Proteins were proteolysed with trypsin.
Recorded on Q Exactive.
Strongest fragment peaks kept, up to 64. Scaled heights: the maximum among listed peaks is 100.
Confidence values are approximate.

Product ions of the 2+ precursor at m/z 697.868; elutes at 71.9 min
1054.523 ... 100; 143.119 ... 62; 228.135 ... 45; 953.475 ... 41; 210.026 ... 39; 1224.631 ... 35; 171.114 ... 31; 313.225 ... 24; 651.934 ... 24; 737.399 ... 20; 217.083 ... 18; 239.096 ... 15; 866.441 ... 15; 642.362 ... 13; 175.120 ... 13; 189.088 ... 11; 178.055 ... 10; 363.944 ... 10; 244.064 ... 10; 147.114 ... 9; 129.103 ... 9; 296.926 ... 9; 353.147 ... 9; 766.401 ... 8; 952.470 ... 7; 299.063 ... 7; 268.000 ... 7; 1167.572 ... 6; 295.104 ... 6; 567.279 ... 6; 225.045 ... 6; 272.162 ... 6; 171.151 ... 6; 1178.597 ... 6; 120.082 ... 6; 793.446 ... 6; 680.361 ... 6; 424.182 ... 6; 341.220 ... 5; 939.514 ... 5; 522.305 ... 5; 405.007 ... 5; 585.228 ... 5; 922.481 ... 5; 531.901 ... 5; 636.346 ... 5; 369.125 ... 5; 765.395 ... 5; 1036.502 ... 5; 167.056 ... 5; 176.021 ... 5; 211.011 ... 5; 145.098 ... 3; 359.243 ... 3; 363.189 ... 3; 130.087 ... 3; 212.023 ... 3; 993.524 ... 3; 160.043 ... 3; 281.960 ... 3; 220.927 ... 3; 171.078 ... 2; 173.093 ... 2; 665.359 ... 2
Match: AVGITSETNYALR [99%]
Formula: C60H99N17O21 | Calculated mass: 1393.7201 Da | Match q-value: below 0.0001 | Measured neutral mass: 1393.721 Da | Order not shown by the fragments: A1-V2, A11-L12
Explained peaks:
y1: 175.120
y3: 359.243
y4: 522.305
y5: 636.346
y6: 737.399
y7: 866.441
y8: 953.475
y9: 1054.523
y11: 1224.631
b2: 171.114
b3: 228.135
b4: 341.220
b10: 1036.502
a2: 143.119
a4: 313.225
int(TS-H2O): 171.078
int(TS): 189.088
int(SE): 217.083
int(GIT): 272.162